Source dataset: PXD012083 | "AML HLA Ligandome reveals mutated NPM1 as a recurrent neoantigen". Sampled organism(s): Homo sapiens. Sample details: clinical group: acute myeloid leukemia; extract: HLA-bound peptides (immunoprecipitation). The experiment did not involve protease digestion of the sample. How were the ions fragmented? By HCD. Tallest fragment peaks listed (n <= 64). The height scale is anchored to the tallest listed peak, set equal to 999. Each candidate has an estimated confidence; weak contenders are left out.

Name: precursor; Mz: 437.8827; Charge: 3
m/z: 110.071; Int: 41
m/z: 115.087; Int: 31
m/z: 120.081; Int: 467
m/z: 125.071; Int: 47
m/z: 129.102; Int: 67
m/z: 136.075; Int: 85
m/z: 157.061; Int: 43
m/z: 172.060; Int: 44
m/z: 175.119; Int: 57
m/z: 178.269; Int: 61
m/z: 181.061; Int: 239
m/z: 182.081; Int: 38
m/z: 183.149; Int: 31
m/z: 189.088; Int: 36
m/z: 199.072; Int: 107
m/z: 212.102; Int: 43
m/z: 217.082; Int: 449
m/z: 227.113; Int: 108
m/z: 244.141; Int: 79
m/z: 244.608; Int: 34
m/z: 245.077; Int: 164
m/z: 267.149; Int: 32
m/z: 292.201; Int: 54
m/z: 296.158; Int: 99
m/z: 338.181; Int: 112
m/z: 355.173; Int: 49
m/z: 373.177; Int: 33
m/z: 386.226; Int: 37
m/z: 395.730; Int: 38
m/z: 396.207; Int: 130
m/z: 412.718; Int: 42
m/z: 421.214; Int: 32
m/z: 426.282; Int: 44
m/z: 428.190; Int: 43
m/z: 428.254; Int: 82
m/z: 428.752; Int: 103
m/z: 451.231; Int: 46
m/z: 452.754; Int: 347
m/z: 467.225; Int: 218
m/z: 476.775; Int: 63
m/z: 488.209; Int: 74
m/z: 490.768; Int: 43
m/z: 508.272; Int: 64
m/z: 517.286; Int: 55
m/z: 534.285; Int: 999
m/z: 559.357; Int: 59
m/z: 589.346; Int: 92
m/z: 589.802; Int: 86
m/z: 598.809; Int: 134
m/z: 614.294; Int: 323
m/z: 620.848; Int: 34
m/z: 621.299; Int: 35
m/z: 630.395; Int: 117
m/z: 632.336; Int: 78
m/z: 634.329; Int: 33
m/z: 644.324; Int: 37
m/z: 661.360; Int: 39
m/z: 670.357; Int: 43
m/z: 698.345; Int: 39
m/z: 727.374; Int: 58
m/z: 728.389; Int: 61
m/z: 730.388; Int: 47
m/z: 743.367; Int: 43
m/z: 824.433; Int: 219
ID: DESRPLFERY, probability 0.99
Modifications: none
Chemical formula: C58H86N16O19
Monoisotopic mass: 1310.6255 Da
Precursor error: +0.6 ppm
Cleavages seen: 9 of 9
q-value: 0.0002
Precursor neutral mass: 1310.626 Da
Order not fixed by the main ion series: none
Interpreted peaks:
- 182.08: y1 +Y
- 338.18: y2 +R
- 467.23: y3 +E
- 614.29: y4 +F
- 727.37: y5 +L
- 824.43: y6 +P
- 412.72: y6++
- 490.77: y7++ +R
- 534.29: y8++ +S
- 598.81: y9++ +E
- 245.08: b2 +DE
- 488.21: b4 +SR
- 244.61: b4++
- 698.35: b6 +PL
- 589.80: y9-H2O++
- 217.08: a2
- 244.14: SR internal
- 120.08: immonium F
- 136.08: immonium Y